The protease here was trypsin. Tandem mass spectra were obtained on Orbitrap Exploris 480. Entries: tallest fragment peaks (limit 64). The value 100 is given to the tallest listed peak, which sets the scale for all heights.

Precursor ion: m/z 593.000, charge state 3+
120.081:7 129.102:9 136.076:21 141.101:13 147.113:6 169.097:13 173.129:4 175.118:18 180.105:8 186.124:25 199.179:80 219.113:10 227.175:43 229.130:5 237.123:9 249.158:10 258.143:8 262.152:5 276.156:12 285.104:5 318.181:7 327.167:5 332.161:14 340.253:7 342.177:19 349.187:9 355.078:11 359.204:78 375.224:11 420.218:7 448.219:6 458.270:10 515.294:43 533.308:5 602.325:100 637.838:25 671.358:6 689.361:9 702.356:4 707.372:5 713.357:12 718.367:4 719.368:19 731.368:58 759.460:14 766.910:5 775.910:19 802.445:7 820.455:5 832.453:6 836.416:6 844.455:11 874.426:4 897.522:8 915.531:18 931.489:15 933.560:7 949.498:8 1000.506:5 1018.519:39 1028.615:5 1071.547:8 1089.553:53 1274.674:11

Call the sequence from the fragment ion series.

Converting the precursor at m/z 593.000 (3+) to neutral mass gives 1775.978 Da.

y ladder from the C-terminus, baseline water + proton = 19.018:
y1 175.118: +156.100 = R
y2 262.152: +87.034 = S
y3 359.204: +97.052 = P
y4 458.270: +99.066 = V
y5 515.294: +57.024 = G
y6 602.325: +87.031 = S
y7 731.368: +129.043 = E
y8 844.455: +113.087 = L/I
y9 931.489: +87.034 = S
y10 1018.519: +87.030 = S
y11 1089.553: +71.034 = A
y12 1274.674: +185.121 = K(+57.02)
From: last y ion; to: whole peptide (MH+); difference: 502.31 = a stretch that the mass alone does not identify

b series (read from the N-terminus; start 1.007, a proton):
b2 227.175: +226.168 = maybe L/I + L/I
b3 340.253: +113.078 = L/I

Across the two ladders, b 340.253 to the complement of y 1274.674: 163.07 = Y

These singly charged ions give only part of the sequence: (226.168 Da)LYK(+57.02)ASSLESGVPSR. Each L may be isoleucine.

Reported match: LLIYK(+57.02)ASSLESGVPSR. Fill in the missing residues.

- LL: calculated 226.168, observed 226.168
Calculated mass 1775.978 Da; observed 1775.978 Da.

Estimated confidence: probable
Marked peaks:
y1: 175.118
y2: 262.152
y3: 359.204
y3²⁺: 180.105
y4: 458.270
y5: 515.294
y6: 602.325
y7: 731.368
y8: 844.455
y9: 931.489
y10: 1018.519
y11: 1089.553
y12: 1274.674
y12²⁺: 637.838
y13²⁺: 719.368
y14²⁺: 775.910
y15²⁺: 832.453
b2: 227.175
b3: 340.253
y3-NH3: 342.177
y7-H2O: 713.357
y10-H2O: 1000.506
y11-H2O: 1071.547
y14-H2O²⁺: 766.910
b8-H2O: 915.531
b9-H2O: 1028.615
a2: 199.179
internal-YK(+57.02): 349.187
internal-IYK(+57.02)A: 533.308
immonium Y: 136.076